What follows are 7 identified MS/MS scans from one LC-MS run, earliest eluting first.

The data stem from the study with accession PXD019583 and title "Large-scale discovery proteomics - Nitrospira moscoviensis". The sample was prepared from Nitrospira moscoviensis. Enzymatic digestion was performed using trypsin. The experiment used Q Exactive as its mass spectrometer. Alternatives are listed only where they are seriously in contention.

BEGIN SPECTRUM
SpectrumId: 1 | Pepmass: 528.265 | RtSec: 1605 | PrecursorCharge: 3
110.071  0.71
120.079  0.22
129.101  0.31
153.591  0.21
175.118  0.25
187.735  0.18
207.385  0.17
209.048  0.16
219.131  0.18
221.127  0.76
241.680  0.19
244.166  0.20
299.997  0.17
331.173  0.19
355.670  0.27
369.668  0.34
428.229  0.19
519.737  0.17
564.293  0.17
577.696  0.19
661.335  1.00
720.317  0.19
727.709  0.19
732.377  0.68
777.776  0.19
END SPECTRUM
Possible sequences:
1. TFHSQHIAPNQFR	0.90
Modifications: none | Molecular formula: C71H103N23O19 | Organism: Nitrospira moscoviensis | Order not fixed by the main ion series: T1-H6, N10-F12
Ions assigned: 175.12 = y1, 564.29 = y4, 661.34 = y5, 331.17 = y5(2+), 732.38 = y6, 369.67 = b6(2+), 720.32 = b6-18, 221.13 = a2, 110.07 = imm H, 120.08 = imm F

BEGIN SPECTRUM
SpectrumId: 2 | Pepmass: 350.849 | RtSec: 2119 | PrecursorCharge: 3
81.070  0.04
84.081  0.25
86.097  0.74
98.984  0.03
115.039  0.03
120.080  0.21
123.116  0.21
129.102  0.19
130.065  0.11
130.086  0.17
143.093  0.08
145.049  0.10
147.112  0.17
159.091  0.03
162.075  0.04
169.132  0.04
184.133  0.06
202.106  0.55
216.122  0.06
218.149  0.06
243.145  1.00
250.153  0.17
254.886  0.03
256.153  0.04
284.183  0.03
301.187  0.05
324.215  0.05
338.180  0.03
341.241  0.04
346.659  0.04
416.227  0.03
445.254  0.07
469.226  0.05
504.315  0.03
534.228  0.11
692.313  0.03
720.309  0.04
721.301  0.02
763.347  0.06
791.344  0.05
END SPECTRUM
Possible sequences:
1. IFDRDWAK	0.95
Modifications: none | Molecular formula: C49H71N13O13 | Organism: Nitrospira moscoviensis | Order not fixed by the main ion series: F2-D3, R4-W6
Ions assigned: 147.11 = y1, 218.15 = y2, 338.18 = y5(2+), 469.23 = y7(2+), 129.10 = y1-18, 130.09 = y1-17, 243.15 = b2-18, 534.23 = int. FDRD, 84.08 = imm K-17, 86.10 = imm L/I, 120.08 = imm F, 159.09 = imm W

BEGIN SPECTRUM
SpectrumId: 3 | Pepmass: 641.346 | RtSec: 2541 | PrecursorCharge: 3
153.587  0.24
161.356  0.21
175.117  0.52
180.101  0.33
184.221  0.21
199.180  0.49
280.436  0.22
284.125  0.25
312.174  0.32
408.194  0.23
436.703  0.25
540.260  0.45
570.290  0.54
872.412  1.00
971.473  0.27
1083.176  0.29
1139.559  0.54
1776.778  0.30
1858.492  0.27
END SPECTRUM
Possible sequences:
1. IIKEAIDPAVGFQGHNGR	0.90
Modifications: none | Molecular formula: C85H136N26O25 | Organism: Nitrospira moscoviensis | Order not fixed by the main ion series: I1-D7, P8-A9, F12-Q13, G14-G17
Ions assigned: 175.12 = y1, 540.26 = y5, 408.19 = y7(2+), 872.41 = y8, 436.70 = y8(2+), 971.47 = y9, 1139.56 = y11, 570.29 = y11(2+), 199.18 = a2

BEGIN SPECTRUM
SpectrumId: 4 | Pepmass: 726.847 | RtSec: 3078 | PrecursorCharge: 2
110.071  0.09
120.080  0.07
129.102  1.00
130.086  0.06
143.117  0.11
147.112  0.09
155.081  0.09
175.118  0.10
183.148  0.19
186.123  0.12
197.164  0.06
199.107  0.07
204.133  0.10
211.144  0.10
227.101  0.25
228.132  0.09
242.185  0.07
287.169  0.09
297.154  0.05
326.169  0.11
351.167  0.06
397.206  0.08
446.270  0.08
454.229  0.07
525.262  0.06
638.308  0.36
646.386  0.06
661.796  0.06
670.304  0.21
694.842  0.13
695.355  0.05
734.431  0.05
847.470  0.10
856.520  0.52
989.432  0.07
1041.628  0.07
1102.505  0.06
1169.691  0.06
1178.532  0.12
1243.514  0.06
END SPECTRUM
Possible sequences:
1. LPGFGDRPFDM(+15.99)GK	0.90
Modifications: oxidation on M11 | Molecular formula: C65H97N17O19S | Organism: Nitrospira moscoviensis | Order not fixed by the main ion series: G3-D10
Ions assigned: 147.11 = y1, 204.13 = y2, 351.17 = y3, 670.30 = y12(2+), 211.14 = b2, 129.10 = y1-18, 130.09 = y1-17, 186.12 = y2-18, 287.17 = y3-64, 638.31 = y12-64(2+), 661.80 = y12-17(2+), 183.15 = a2, 694.84 = precursor-64(2+), 120.08 = imm F

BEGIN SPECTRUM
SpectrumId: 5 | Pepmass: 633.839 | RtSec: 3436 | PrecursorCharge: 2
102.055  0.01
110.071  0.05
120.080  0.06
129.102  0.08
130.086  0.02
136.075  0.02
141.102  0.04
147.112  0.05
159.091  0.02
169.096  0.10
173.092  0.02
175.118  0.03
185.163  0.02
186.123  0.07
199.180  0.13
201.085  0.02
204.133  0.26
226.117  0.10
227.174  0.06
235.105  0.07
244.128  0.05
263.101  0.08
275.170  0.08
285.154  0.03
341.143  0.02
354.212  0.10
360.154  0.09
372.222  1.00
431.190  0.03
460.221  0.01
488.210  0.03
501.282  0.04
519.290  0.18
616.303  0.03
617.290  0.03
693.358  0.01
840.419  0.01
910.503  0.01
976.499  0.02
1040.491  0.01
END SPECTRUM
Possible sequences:
1. ILAEFSLM(+15.99)AQK	0.90
Modifications: oxidation on M8 | Molecular formula: C57H95N13O17S | Organism: Nitrospira moscoviensis | Order not fixed by the main ion series: A3-E4, S6-A9
Ions assigned: 147.11 = y1, 275.17 = y2, 693.36 = y6, 840.42 = y7, 1040.49 = y9, 227.17 = b2, 129.10 = y1-18, 130.09 = y1-17, 976.50 = y9-64, 199.18 = a2, 102.06 = imm E, 120.08 = imm F

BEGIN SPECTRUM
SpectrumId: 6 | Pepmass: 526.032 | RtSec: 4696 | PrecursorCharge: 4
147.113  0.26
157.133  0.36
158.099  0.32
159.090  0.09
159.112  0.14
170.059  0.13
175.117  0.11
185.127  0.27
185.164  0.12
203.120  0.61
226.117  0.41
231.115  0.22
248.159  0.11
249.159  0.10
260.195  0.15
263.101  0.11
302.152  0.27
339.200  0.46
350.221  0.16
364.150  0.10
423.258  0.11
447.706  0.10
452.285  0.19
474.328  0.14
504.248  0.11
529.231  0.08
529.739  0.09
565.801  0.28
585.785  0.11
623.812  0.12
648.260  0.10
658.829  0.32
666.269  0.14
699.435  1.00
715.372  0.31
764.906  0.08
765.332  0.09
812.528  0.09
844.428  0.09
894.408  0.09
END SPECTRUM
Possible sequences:
1. MVALASVLADGVREEHYLK	0.99
Modifications: none | Molecular formula: C93H153N25O28S | Organism: Nitrospira moscoviensis | Order not fixed by the main ion series: M1-V2, L4-S6, A9-D10, G11-H16
Ions assigned: 147.11 = y1, 260.20 = y2, 423.26 = y3, 565.80 = y9(2+), 658.83 = y11(2+), 715.37 = y12(2+), 764.91 = y13(2+), 231.12 = b2, 302.15 = b3, 203.12 = a2
Likely also present: FDTSTNVLPQLLTK/3 at m/z 526.29, with 248.16 = y2, 263.10 = b2, 364.15 = b3, 474.33 = y4, 666.27 = b6, 699.44 = y6, 765.33 = b7

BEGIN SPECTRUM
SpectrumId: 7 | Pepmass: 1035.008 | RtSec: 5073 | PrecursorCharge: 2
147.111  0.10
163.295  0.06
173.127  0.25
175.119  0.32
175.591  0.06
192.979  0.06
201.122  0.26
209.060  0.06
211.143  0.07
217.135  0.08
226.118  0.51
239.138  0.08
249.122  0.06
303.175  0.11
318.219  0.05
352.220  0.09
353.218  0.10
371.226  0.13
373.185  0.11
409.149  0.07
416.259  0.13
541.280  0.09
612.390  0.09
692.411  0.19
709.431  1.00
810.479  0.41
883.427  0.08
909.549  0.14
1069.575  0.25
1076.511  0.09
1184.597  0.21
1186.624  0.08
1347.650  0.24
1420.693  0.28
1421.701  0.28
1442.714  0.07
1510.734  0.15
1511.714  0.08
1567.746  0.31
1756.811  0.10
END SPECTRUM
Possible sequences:
1. SLIGMGYYDC(+57.02)VTPPVIQR	0.99
Modifications: carbamidomethylation on C10 | Molecular formula: C92H145N23O27S2 | Organism: Nitrospira moscoviensis | Order not fixed by the main ion series: S1-L2, I3-G4, P13-V15
Ions assigned: 175.12 = y1, 303.18 = y2, 416.26 = y3, 709.43 = y6, 810.48 = y7, 909.55 = y8, 1069.58 = y9, 1184.60 = y10, 1347.65 = y11, 1510.73 = y12, 1567.75 = y13, 201.12 = b2, 371.23 = b4, 692.41 = y6-17, 353.22 = b4-18, 541.28 = b6-18, 173.13 = a2, 409.15 = int. GMGY